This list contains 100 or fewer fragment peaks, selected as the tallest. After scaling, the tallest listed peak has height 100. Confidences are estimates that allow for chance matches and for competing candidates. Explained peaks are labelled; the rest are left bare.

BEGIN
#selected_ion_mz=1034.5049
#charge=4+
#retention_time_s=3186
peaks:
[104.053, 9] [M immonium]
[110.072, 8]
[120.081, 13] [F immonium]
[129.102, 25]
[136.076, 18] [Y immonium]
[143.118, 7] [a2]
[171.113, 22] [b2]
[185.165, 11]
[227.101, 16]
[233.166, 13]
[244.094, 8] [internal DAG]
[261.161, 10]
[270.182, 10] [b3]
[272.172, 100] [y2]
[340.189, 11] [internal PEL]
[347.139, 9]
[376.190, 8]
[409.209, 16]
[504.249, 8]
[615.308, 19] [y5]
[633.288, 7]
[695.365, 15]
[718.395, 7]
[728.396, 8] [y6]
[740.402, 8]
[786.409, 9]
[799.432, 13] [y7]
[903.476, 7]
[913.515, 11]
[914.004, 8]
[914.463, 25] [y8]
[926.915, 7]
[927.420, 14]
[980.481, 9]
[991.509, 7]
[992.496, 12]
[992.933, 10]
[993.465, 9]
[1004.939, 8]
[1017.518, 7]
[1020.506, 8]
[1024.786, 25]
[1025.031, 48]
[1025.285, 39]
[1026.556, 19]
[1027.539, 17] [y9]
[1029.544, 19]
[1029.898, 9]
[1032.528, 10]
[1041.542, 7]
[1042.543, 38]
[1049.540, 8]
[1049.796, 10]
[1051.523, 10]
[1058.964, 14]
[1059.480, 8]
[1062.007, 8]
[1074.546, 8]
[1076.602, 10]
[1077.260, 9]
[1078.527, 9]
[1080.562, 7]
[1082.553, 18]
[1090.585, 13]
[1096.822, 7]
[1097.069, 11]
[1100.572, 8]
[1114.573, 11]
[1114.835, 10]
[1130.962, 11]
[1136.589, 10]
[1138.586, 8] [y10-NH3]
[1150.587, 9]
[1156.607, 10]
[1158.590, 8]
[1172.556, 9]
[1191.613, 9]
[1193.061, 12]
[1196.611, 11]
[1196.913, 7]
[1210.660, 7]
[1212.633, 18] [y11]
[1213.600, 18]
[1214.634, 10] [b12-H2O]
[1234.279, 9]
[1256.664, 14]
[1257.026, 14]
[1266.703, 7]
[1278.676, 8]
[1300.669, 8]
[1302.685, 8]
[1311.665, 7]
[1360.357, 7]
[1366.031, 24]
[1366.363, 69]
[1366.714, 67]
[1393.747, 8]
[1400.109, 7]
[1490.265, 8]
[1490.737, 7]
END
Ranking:
#1 VAVPDAGFYALQTEREAMGDMMPELSLGQLDAIEVDPR, probability 0.60
Measured neutral mass: 4133.990 Da

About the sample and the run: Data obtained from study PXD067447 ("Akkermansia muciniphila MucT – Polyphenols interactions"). Sample organism: Akkermansia muciniphila ATCC BAA-835. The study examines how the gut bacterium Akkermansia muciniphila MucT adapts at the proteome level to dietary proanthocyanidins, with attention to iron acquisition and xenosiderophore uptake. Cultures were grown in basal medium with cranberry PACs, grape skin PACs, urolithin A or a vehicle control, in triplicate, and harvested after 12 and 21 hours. Sample conditions: strain: MucT (ATCC BAA-835); material: cells; medium: basal medium; treatment: vehicle control; time: 12 h. The protease here was trypsin. Instrument = Orbitrap Exploris 480; fragmentation = HCD.